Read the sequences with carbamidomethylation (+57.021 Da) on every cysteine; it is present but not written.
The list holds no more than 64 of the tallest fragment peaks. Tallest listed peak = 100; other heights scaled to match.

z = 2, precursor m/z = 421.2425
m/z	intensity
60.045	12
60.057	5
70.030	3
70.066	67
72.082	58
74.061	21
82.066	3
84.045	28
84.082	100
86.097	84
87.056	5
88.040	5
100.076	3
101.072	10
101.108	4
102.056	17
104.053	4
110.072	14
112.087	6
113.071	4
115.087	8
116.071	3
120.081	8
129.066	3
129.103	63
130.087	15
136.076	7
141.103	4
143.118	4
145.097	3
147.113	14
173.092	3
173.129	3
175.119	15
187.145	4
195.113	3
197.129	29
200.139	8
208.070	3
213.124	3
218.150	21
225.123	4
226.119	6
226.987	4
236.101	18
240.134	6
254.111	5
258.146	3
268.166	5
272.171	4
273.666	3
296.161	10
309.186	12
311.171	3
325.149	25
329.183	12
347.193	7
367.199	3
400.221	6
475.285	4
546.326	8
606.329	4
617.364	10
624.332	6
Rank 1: (-17.03)-QLAAKEAK
Confidence: 99%
Calculated monoisotopic mass: 840.4705 Da
Bond coverage: 6 of 7
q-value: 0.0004
Protein: Prelamin-A/C (LMNA, P02545)
Precursor neutral mass: 840.470 Da
Residues whose order the peaks leave open: Q1-L2
Peak assignments: 84.045 (a1) | 84.082 (imm. K-NH3) | 86.097 (imm. L/I) | 101.072 (imm. Q) | 101.108 (imm. K) | 102.056 (imm. E) | 129.103 (y1-H2O) | 130.087 (y1-NH3) | 147.113 (y1) | 197.129 (a2) | 200.139 (y2-H2O) | 218.150 (y2) | 225.123 (b2) | 268.166 (a3) | 273.666 (y5++) | 296.161 (b3) | 309.186 (y6++) | 329.183 (y3-H2O) | 347.193 (y3) | 367.199 (b4) | 400.221 (internal AAKE) | 475.285 (y4) | 546.326 (y5) | 606.329 (b6-H2O) | 617.364 (y6) | 624.332 (b6)

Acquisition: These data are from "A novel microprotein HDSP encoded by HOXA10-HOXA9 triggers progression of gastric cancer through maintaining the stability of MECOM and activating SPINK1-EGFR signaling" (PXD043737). The sample material stems from Homo sapiens. The digest was prepared with trypsin. These are HCD spectra acquired on Q Exactive HF.